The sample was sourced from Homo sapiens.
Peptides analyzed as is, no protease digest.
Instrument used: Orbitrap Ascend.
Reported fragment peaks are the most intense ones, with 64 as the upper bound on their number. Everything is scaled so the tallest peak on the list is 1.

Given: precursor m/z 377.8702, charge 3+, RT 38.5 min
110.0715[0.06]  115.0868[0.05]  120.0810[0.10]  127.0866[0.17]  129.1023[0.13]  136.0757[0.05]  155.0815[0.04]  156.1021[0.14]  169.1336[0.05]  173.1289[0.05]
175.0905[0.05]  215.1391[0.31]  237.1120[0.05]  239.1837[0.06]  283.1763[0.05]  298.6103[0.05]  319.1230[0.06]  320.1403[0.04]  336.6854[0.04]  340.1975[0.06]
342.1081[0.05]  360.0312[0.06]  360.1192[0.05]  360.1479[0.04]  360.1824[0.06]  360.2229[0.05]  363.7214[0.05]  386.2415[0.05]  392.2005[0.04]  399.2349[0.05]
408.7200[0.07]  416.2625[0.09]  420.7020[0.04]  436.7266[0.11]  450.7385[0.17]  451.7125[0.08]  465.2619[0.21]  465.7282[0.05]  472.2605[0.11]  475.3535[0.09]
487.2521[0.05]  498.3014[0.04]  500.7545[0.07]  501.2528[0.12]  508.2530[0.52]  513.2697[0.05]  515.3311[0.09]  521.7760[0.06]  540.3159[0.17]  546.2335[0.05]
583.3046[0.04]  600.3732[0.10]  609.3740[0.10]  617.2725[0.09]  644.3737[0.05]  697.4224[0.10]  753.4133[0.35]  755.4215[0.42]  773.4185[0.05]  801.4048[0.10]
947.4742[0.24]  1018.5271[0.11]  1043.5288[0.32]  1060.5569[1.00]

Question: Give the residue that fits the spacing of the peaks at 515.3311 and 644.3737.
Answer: Here the gap is 129.0426, a match for glutamate (E) with its residue mass of 129.0426.

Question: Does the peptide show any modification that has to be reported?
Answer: No modification to report.

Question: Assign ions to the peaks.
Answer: 1060.5569 = y8, 1043.5288 = y8-NH3, 465.2619 = y7 2+, 436.7266 = b7 2+, 416.2625 = y3, 617.2725 = b5, 515.3311 = y4, 500.7545 = b8 2+, 521.7760 = y8-H2O 2+, 644.3737 = y5, 175.0905 = a2, 773.4185 = y6, 399.2349 = y3-NH3, 546.2335 = int MREE, 498.3014 = y4-NH3

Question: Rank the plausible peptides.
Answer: AMREEVRQL (firm, 99%)

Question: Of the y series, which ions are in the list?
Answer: y3, y4, y5, y6, y7 and y8.

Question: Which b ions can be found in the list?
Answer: b5, b7 and b8.

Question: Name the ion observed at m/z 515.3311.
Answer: The peak at m/z 515.3311 is assigned to y4, which represents the last 4 residues (VRQL), charge 1+.

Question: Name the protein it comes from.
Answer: E3 ubiquitin-protein ligase UBR4 (UBR4, Q5T4S7), residues 3920 to 3928.